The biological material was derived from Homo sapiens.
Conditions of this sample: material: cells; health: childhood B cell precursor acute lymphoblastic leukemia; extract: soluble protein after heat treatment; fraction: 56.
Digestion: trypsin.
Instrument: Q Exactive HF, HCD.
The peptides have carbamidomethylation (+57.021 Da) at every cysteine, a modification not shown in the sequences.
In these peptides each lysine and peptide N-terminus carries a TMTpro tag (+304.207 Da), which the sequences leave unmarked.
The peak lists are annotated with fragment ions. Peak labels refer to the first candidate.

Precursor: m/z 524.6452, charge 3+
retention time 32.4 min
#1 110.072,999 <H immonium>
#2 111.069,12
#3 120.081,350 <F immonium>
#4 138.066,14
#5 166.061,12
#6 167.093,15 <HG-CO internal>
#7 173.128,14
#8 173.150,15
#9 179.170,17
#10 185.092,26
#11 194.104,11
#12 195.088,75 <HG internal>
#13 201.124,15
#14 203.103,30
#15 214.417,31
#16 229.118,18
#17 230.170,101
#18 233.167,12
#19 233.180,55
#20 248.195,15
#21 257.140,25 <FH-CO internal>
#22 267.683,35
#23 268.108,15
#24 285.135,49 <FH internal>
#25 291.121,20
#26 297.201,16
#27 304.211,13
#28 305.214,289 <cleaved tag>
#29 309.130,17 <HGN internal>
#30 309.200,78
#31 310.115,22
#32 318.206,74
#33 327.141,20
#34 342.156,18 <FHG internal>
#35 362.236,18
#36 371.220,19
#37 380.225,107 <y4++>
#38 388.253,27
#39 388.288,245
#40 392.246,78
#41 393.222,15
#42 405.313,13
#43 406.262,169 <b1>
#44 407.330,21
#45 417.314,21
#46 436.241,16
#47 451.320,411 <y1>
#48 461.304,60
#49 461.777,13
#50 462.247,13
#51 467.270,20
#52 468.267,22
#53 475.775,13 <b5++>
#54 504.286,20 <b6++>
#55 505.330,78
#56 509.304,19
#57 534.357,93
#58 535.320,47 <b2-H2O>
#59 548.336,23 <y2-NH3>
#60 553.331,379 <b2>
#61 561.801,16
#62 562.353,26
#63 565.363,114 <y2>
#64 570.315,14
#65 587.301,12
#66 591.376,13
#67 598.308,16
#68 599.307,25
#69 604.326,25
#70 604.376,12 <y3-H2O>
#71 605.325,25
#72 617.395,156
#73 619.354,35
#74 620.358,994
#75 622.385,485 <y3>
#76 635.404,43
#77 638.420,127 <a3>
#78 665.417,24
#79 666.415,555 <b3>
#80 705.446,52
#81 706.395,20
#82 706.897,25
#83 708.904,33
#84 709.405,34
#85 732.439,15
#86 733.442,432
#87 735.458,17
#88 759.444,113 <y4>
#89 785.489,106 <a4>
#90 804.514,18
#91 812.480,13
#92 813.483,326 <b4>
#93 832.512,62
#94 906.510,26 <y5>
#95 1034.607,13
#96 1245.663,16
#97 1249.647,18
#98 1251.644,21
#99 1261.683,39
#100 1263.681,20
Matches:
1) TFLFHGNK, 0.99
Mods: only the fixed ones; Elemental formula: C62[13C]14H116N14[15N]4O17; Theoretical neutral mass: 1570.9117 Da; Error: +1.3 ppm; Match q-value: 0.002; Species: Homo sapiens; Residues the ladder does not order: none